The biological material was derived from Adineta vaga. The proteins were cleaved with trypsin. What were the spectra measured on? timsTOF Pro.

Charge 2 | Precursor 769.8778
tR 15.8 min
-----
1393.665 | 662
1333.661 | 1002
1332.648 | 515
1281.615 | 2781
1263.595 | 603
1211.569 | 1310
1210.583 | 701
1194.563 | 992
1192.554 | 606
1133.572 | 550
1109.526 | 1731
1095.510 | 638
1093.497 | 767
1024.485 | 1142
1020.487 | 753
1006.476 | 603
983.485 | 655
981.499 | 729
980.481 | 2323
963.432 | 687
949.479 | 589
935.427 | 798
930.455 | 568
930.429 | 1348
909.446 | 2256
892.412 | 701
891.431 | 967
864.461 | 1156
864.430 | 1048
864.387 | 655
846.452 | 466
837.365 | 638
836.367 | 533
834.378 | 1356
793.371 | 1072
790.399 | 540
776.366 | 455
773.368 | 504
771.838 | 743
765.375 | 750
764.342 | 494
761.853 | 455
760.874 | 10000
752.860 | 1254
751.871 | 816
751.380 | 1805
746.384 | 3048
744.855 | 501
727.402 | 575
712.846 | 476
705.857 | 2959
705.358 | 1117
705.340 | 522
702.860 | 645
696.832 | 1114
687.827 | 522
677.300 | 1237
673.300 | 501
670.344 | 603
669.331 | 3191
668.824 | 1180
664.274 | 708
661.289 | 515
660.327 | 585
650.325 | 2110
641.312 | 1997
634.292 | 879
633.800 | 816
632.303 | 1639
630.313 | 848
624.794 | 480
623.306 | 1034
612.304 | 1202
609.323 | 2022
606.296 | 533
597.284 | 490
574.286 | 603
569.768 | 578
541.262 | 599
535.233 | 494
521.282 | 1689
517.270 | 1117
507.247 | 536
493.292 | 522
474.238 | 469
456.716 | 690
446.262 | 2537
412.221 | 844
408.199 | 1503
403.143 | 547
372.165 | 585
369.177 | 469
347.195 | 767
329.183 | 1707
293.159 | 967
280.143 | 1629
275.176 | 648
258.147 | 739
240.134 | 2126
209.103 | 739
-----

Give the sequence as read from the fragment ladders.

With m/z 769.8778 and charge 2+, the precursor has a neutral mass of 1537.741 Da.

We read the y series from the C-terminus, starting from water plus a proton (19.018):
y? 347.195: +328.177 = a gap, left open
y? 446.262: +99.067 = V
y? 609.323: +163.061 = Y
y? 746.384: +137.061 = H
y? 909.446: +163.062 = Y
y? 980.481: +71.035 = A
y? 1109.526: +129.045 = E
y? 1210.583: +101.057 = T
y? 1281.615: +71.032 = A
Remaining mass between the last y ion and MH+: 257.13 = a gap that may be A + W, or E + K, or R + T (this step gives no order)

From a start of one proton (1.007), the b ions read from the N-terminal end:
b2 258.147: +257.140 = a gap that may be E + K, or R + T (this step gives no order)
b3 329.183: +71.036 = A
b? 630.313: +301.130 = a gap, left open
b? 793.371: +163.058 = Y
b? 930.429: +137.058 = H
b? 1093.497: +163.068 = Y
b? 1192.554: +99.057 = V
b? 1263.595: +71.041 = A
Last b ion to whole peptide (MH+, less water): 257.14 = a gap that may be E + K, or R + T (this step gives no order)

Reading, N- to C-terminus: [gap 257.140]ATEAYHYVA[gap 257.14] (unresolved stretches are given as masses).

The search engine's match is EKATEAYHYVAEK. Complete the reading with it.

Gap 257.140 -> EK (257.138)
Gap 257.14 -> EK (257.138)
Calculated mass 1537.741 Da; observed 1537.741 Da.

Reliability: 99%
Ions assigned: [(240.134, "b2-H2O"), (258.147, "b2"), (329.183, "b3"), (347.195, "y3"), (372.165, "internal-AYH"), (412.221, "b4-H2O"), (446.262, "y4"), (456.716, "b8-H2O(2+)"), (535.233, "internal-AYHY"), (541.262, "b5-H2O"), (597.284, "y10-NH3(2+)"), (609.323, "y5"), (612.304, "b6-H2O"), (623.306, "b11-H2O(2+)"), (630.313, "b6"), (632.303, "b11(2+)"), (641.312, "y11(2+)"), (687.827, "b12-H2O(2+)"), (696.832, "b12(2+)"), (705.358, "y12(2+)"), (746.384, "y6"), (760.874, "prec-H2O(2+)"), (765.375, "a7"), (793.371, "b7"), (891.431, "y7-H2O"), (892.412, "y7-NH3"), (909.446, "y7"), (930.429, "b8"), (980.481, "y8"), (1093.497, "b9"), (1109.526, "y9"), (1192.554, "b10"), (1210.583, "y10"), (1263.595, "b11"), (1281.615, "y11")]